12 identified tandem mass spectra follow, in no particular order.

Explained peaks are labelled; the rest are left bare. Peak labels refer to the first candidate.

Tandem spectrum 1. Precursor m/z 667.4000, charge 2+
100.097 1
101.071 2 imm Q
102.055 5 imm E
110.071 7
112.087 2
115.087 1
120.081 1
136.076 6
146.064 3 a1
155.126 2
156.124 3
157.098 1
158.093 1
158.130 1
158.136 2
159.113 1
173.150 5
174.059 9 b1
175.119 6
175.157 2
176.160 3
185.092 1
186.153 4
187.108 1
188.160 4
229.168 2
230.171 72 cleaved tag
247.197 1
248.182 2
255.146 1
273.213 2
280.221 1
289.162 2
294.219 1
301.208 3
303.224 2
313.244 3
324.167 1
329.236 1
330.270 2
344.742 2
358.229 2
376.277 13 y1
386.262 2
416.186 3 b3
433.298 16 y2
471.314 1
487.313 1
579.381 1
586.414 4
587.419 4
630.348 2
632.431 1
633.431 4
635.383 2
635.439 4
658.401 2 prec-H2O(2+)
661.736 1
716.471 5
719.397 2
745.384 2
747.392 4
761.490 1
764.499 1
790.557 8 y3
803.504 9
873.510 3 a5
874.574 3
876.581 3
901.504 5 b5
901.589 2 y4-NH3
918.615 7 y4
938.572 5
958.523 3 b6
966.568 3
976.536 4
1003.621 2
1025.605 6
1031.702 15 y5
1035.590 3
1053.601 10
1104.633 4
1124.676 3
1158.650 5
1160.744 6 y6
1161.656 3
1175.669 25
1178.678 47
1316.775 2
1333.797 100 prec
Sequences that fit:
#1 (+42.01)-MELQK(+229.16)GK(+229.16) | 0.99
Modified residues: acetylation on the N-terminus, a TMT 6/10/11-plex tag on K5 and a TMT 6/10/11-plex tag on K7
Formula: C53[13C]8H106N12[15N]2O16S
Error: +1.0 ppm
Matched intensity: 51%
Backbone bonds with an ion: 6 of 6
Neutral mass: 1332.785 Da

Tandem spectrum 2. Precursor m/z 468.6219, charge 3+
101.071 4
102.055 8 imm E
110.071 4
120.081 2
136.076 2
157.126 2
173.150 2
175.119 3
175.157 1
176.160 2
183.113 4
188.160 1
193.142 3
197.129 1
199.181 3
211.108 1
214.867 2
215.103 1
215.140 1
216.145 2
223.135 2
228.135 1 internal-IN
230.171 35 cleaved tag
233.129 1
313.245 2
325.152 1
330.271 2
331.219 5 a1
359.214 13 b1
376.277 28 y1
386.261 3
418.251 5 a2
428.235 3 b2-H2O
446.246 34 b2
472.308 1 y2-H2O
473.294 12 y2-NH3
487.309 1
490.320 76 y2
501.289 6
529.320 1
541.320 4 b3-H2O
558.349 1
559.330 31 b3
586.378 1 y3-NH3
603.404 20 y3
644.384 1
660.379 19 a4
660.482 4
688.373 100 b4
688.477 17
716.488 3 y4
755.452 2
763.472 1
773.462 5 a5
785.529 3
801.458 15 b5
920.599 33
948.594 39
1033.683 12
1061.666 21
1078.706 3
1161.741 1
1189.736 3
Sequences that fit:
#1 (+229.16)-ESIEIINK(+229.16) | 0.99
Modified residues: a TMT 6/10/11-plex tag on the N-terminus and a TMT 6/10/11-plex tag on K8
Formula: C57[13C]8H112N12[15N]2O19
Error: +0.1 ppm
Matched intensity: 67%
Backbone bonds with an ion: 7 of 7
Neutral mass: 1402.844 Da

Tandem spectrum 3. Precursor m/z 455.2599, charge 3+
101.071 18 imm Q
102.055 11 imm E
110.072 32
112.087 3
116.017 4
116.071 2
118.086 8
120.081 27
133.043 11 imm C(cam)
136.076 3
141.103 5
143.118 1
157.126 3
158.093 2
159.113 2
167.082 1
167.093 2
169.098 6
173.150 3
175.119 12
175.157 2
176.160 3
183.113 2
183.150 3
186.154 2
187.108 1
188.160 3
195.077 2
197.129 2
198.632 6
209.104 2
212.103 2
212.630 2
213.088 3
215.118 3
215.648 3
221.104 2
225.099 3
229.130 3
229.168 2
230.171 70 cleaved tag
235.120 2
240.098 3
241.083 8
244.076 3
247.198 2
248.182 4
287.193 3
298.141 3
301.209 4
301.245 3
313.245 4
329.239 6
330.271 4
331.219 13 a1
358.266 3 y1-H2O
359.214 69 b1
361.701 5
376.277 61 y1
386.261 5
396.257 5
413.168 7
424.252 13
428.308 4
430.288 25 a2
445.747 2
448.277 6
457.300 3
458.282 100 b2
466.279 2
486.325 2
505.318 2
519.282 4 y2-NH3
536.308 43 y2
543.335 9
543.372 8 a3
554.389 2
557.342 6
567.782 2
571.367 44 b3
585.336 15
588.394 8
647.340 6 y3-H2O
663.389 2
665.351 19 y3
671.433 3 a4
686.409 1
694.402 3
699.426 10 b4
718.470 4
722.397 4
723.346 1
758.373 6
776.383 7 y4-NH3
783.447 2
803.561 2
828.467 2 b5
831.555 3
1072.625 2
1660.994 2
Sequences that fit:
#1 (+229.16)-EVLQEC(+57.02)K(+229.16) | 0.99
Modified residues: a TMT 6/10/11-plex tag on the N-terminus, carbamidomethylation on C6 and a TMT 6/10/11-plex tag on K7
Formula: C53[13C]8H104N12[15N]2O18S
Error: -0.3 ppm
Matched intensity: 61%
Backbone bonds with an ion: 6 of 6
Neutral mass: 1362.758 Da

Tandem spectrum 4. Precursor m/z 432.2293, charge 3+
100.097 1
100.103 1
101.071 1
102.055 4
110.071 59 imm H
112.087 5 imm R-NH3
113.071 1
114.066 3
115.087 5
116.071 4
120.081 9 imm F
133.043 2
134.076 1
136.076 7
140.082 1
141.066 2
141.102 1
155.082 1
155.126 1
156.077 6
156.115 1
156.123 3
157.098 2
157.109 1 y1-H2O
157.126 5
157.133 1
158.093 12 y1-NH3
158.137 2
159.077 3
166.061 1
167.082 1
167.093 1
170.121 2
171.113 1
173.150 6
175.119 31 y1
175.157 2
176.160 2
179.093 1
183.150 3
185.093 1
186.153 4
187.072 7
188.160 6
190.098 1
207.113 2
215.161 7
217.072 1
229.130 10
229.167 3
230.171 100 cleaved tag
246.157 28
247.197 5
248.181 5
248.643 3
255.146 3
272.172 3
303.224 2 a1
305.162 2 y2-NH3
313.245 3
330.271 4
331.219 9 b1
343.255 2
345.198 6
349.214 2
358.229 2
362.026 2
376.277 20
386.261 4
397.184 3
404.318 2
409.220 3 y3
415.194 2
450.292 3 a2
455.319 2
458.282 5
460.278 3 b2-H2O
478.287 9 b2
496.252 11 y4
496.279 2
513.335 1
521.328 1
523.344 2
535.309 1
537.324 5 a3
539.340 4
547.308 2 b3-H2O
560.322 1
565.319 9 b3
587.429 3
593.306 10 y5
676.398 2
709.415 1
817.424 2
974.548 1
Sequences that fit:
#1 (+229.16)-TFSHPSSFR | 0.99
Modified residues: a TMT 6/10/11-plex tag on the N-terminus
Formula: C56[13C]4H88N15[15N]O16
Error: -0.6 ppm
Matched intensity: 53%
Backbone bonds with an ion: 7 of 8
Neutral mass: 1293.666 Da

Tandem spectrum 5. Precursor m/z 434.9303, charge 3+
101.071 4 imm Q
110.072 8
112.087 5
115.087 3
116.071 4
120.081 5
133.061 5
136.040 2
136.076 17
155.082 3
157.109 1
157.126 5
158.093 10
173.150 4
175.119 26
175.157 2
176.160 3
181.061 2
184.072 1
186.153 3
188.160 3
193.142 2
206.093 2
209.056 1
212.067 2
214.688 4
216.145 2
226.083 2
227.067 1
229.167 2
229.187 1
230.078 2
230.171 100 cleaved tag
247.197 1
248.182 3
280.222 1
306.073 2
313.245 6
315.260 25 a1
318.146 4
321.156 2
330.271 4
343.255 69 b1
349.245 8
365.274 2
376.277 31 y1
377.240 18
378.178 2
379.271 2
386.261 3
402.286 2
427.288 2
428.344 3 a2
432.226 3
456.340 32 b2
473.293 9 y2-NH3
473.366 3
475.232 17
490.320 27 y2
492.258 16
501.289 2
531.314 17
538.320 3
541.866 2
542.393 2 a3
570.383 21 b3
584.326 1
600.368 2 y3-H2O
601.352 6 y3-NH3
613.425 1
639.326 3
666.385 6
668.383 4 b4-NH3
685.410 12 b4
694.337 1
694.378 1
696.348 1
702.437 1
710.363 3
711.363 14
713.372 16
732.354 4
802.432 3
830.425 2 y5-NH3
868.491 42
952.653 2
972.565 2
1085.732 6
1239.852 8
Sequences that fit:
#1 (+229.16)-ILNDQNK(+229.16) | 0.99
Modified residues: a TMT 6/10/11-plex tag on the N-terminus and a TMT 6/10/11-plex tag on K7
Formula: C51[13C]8H101N13[15N]2O17
Error: -1.4 ppm
Matched intensity: 48%
Backbone bonds with an ion: 6 of 6
Neutral mass: 1301.769 Da

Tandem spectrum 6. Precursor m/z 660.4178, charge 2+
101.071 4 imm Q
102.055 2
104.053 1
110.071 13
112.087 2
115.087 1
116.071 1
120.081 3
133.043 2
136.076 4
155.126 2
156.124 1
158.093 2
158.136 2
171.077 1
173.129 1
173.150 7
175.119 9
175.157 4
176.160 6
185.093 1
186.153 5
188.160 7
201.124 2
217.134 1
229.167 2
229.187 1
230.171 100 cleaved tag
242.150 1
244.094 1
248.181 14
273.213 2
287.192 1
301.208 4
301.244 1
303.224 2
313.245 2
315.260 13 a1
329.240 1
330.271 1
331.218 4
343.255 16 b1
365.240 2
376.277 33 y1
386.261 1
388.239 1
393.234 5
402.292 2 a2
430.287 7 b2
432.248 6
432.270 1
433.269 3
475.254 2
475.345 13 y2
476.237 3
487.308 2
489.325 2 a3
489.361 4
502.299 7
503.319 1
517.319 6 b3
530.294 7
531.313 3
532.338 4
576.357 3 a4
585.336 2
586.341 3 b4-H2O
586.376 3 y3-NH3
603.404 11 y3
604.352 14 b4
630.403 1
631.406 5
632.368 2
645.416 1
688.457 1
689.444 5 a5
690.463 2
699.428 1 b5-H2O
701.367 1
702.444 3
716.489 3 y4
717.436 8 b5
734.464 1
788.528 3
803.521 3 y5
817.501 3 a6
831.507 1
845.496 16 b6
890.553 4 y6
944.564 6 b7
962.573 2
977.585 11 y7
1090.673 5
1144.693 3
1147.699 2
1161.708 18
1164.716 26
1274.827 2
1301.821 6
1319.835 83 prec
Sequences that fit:
#1 (+229.16)-LSSSIQVK(+229.16) | 0.99
Modified residues: a TMT 6/10/11-plex tag on the N-terminus and a TMT 6/10/11-plex tag on K8
Formula: C53[13C]8H108N12[15N]2O17
Error: -1.2 ppm
Matched intensity: 59%
Backbone bonds with an ion: 7 of 7
Neutral mass: 1318.821 Da

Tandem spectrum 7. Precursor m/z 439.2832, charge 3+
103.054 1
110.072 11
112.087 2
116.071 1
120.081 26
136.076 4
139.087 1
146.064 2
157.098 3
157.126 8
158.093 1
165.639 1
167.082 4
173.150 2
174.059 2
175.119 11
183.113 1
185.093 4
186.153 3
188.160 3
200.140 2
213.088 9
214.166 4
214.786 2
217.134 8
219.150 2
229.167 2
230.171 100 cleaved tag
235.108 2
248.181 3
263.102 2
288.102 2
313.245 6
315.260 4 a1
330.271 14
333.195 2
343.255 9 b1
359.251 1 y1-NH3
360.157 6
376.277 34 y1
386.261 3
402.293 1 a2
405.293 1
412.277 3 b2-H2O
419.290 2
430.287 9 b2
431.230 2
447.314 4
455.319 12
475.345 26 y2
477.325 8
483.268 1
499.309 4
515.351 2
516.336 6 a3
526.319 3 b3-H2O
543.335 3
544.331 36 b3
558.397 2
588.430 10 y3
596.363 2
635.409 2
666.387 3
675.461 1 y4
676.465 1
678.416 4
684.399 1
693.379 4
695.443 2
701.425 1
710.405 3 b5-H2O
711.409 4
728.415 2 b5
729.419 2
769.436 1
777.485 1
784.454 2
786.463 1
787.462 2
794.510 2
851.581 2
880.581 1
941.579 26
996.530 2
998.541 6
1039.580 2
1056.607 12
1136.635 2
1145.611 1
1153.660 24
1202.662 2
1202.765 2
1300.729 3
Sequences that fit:
#1 (+229.16)-LSNPSLVK(+229.16) | 0.99
Modified residues: a TMT 6/10/11-plex tag on the N-terminus and a TMT 6/10/11-plex tag on K8
Formula: C54[13C]8H108N12[15N]2O16
Error: +0.1 ppm
Matched intensity: 44%
Backbone bonds with an ion: 7 of 7
Neutral mass: 1314.828 Da

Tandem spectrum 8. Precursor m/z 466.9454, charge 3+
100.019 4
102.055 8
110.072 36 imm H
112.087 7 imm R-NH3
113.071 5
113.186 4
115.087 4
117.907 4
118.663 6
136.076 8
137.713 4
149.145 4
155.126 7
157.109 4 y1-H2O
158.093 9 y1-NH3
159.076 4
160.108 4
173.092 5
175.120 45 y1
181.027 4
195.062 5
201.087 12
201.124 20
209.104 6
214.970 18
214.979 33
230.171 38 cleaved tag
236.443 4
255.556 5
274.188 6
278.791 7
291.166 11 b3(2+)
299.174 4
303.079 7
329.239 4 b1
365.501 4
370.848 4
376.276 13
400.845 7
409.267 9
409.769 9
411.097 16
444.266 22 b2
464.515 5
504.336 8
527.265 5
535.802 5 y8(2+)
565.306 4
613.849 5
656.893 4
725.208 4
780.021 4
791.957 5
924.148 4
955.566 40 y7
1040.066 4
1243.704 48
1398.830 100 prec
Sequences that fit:
#1 (+229.16)-VDHAGK(+229.16)SAR | 0.90
Modified residues: a TMT 6/10/11-plex tag on the N-terminus and a TMT 6/10/11-plex tag on K6
Formula: C54[13C]8H105N17[15N]2O17
Error: -0.1 ppm
Matched intensity: 47%
Backbone bonds with an ion: 4 of 8
Neutral mass: 1397.814 Da

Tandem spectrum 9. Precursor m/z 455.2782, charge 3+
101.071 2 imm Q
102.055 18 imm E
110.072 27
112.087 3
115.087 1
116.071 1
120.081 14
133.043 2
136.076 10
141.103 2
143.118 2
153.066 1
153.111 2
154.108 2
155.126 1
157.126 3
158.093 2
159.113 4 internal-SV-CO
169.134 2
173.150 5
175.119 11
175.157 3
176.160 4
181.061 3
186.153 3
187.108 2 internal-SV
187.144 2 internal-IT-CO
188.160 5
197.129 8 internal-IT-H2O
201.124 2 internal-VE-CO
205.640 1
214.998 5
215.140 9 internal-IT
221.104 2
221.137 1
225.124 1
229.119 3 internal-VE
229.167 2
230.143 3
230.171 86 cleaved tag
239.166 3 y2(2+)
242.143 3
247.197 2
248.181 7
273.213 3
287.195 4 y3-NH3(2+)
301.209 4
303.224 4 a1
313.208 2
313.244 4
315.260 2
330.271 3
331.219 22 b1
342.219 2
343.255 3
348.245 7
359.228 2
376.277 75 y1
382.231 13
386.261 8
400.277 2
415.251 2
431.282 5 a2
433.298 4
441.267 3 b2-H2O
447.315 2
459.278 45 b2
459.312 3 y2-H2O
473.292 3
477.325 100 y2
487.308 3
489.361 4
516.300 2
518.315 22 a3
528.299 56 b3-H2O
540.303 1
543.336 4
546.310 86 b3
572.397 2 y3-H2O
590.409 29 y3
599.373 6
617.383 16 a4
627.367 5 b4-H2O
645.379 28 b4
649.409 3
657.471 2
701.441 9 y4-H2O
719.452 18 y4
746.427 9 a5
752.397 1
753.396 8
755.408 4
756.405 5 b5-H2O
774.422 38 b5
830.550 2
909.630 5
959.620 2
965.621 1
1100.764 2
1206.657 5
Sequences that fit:
#1 (+229.16)-TQSVEITK(+229.16) | 0.99
Modified residues: a TMT 6/10/11-plex tag on the N-terminus and a TMT 6/10/11-plex tag on K8
Formula: C54[13C]8H108N12[15N]2O19
Error: +0.3 ppm
Matched intensity: 74%
Backbone bonds with an ion: 7 of 7
Neutral mass: 1362.813 Da

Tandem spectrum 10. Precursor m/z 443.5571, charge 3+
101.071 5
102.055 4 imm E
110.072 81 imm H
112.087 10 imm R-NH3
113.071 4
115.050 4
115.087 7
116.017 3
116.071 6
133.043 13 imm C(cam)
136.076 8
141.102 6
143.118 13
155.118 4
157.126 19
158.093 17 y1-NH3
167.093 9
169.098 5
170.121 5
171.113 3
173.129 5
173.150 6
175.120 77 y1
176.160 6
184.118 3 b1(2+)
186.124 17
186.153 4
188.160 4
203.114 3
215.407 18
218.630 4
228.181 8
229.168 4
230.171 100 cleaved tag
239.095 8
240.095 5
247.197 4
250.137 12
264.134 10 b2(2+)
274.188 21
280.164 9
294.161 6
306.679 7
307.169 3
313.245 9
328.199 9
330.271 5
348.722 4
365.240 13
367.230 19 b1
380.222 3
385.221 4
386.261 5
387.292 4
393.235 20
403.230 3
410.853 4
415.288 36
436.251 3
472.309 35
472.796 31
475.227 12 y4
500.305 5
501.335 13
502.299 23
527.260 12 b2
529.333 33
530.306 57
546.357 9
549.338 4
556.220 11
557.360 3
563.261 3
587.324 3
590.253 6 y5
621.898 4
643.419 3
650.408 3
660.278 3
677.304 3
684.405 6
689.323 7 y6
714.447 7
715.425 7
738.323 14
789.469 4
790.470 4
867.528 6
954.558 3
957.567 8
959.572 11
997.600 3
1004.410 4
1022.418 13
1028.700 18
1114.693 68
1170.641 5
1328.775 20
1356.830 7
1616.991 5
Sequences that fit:
#1 (+229.16)-HC(+57.02)IVDNGER | 0.99
Modified residues: a TMT 6/10/11-plex tag on the N-terminus and carbamidomethylation on C2
Formula: C51[13C]4H90N17[15N]O18S
Error: -0.8 ppm
Matched intensity: 31%
Backbone bonds with an ion: 6 of 8
Neutral mass: 1327.649 Da

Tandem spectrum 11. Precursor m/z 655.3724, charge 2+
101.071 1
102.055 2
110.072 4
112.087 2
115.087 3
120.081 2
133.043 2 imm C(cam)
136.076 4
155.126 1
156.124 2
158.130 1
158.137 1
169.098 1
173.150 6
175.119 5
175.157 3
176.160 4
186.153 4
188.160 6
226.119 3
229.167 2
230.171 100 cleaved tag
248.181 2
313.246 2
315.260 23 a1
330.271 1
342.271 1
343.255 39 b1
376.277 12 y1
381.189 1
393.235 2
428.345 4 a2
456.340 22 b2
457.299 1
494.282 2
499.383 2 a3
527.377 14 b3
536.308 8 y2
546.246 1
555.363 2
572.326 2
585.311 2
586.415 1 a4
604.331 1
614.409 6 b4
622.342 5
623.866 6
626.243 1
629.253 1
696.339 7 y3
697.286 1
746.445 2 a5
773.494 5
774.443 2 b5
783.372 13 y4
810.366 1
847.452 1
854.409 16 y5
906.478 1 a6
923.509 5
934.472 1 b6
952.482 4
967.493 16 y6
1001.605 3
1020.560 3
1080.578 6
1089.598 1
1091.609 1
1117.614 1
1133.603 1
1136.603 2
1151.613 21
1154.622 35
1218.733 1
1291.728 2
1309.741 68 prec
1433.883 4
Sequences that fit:
#1 (+229.16)-LLASC(+57.02)C(+57.02)K(+229.16) | 0.99
Modified residues: a TMT 6/10/11-plex tag on the N-terminus, carbamidomethylation on C5, carbamidomethylation on C6 and a TMT 6/10/11-plex tag on K7
Formula: C50[13C]8H102N12[15N]2O15S2
Error: +0.2 ppm
Matched intensity: 65%
Backbone bonds with an ion: 6 of 6
Neutral mass: 1308.730 Da

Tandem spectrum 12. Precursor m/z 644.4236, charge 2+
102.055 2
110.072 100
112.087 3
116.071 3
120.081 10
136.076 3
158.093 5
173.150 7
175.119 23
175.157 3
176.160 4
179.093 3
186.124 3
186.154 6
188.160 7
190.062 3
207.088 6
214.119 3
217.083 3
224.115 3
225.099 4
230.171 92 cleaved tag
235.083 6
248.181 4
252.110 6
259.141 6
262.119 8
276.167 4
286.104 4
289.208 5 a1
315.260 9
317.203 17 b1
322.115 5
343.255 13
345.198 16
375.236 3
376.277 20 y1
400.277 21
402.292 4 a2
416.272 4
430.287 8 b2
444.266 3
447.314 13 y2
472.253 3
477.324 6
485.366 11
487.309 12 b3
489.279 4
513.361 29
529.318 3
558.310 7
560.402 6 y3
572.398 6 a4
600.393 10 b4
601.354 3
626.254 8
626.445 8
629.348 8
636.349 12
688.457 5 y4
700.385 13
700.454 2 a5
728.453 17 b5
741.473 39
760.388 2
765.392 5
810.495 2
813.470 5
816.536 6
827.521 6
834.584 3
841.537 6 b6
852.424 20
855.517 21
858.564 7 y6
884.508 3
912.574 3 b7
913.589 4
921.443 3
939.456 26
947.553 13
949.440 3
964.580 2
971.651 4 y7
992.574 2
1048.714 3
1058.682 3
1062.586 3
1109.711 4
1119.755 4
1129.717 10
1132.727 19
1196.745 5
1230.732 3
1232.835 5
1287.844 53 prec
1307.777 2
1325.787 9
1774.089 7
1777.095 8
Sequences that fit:
#1 (+229.16)-SLGLQLAK(+229.16) | 0.90
Modified residues: a TMT 6/10/11-plex tag on the N-terminus and a TMT 6/10/11-plex tag on K8
Formula: C53[13C]8H108N12[15N]2O15
Error: -0.1 ppm
Matched intensity: 30%
Backbone bonds with an ion: 7 of 7
Neutral mass: 1286.833 Da

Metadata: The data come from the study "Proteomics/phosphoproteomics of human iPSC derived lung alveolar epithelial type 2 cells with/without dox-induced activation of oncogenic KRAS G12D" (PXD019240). Organism: Homo sapiens. The protease used was trypsin. Acquisition was done on Q Exactive HF-X. The peak lists were processed by MaxQuant, which moves fragments of known charge to their 1+ m/z.